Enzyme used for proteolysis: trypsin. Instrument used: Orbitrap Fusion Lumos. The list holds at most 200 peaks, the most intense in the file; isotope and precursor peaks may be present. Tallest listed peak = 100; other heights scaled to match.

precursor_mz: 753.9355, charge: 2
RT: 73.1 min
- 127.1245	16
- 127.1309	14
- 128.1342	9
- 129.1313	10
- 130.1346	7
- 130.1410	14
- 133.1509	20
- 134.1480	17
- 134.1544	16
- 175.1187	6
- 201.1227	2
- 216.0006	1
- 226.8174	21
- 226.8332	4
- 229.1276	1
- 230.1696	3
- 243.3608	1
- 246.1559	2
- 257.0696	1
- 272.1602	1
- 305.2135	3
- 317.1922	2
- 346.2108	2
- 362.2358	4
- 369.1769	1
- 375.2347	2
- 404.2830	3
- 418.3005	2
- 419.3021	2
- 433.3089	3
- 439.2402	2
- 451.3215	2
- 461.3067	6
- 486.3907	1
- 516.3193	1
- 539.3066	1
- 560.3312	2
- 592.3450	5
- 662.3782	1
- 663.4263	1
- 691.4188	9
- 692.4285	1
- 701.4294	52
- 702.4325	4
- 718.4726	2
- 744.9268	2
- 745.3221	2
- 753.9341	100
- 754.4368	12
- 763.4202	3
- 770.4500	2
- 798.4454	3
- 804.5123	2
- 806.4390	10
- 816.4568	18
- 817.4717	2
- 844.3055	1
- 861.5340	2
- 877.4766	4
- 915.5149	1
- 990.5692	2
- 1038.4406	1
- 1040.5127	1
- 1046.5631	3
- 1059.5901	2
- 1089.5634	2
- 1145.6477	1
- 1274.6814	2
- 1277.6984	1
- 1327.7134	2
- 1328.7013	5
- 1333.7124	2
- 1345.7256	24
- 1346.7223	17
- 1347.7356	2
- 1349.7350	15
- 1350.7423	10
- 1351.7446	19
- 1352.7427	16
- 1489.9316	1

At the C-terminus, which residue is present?
Arginine (R)

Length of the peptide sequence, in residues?
Residues: 12.

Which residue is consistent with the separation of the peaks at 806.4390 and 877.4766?
A difference of 71.0376 is observed; it matches alanine (A), residue mass 71.0371.

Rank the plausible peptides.
[TMTpro]-GVMVN[Deamidated]ALSLAAR 99%

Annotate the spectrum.
reporter (127.12) | reporter (127.13) | reporter (128.13) | reporter (129.13) | reporter (130.13) | reporter (130.14) | reporter (133.15) | reporter (134.15) | reporter (134.15) | y1 (175.12) | internal-LS (201.12) | y2-NH3 (229.13) | y2 (246.16) | internal-ALS (272.16) | intact tag (305.21) | y3 (317.19) | b1 (362.24) | a2 (433.31) | b2 (461.31) | b3 (592.35) | b4 (691.42) | b4 M+1 (692.43) | y7 (701.43) | y7 M+1 (702.43) | prec-H2O++ (744.93) | prec++ (753.93) | prec++ M+1 (754.44) | y8-H2O (798.45) | b5 (806.44) | y8 (816.46) | b6 (877.48) | b7 (990.57) | y10 (1046.56) | b8-H2O (1059.59)

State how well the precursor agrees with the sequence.
The calculated m/z equals 753.9353; accordingly, the error equals +0.3 ppm.

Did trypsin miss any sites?
No missed cleavages.

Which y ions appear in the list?
y1, y2, y3, y7, y8 and y10.

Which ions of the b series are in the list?
b1, b2, b3, b4, b5, b6 and b7.